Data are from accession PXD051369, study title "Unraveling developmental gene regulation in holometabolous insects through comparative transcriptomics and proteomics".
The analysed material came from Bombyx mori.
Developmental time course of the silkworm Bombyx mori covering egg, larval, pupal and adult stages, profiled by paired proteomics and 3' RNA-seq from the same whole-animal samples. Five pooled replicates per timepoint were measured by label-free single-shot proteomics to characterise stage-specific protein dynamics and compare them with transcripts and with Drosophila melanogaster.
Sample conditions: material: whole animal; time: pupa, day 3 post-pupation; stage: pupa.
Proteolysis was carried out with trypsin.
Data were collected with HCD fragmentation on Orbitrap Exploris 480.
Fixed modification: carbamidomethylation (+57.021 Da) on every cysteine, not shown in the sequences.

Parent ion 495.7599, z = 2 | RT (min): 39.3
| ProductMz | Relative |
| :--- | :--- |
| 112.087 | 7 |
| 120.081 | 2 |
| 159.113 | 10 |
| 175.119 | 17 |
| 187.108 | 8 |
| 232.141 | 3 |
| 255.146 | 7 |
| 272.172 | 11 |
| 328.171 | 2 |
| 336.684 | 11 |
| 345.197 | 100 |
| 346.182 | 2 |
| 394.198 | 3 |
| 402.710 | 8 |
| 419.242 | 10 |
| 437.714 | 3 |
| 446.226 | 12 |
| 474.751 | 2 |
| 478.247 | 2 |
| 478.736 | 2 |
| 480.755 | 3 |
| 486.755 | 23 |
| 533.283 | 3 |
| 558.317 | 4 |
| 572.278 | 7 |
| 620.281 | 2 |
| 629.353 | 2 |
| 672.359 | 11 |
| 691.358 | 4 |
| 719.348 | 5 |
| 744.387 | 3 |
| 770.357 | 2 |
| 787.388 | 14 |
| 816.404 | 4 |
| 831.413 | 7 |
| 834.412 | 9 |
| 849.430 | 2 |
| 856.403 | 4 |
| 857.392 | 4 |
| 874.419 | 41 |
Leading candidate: VSDNRFPR [0.99]
PTMs: none; Precursor mass error: +1.0 ppm; Explained intensity: 86%; Bond coverage: 6 of 7; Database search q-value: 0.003; Termini: one end was not made by the enzyme; Order not fixed by the main ion series: N4-R5
Identified fragments:
  112.09 immonium R-NH3
  120.08 immonium F
  159.11 a2
  175.12 y1
  187.11 b2
  255.15 y2-NH3
  272.17 y2
  336.68 y5-NH3++
  345.20 y5++
  394.20 y6-NH3++
  402.71 y6++
  419.24 y3
  437.71 y7-NH3++
  446.23 y7++
  486.76 precursor-H2O++
  558.32 y4-NH3
  572.28 b5
  672.36 y5-NH3
  691.36 a6
  719.35 b6
  787.39 y6-NH3
  816.40 b7
  874.42 y7-NH3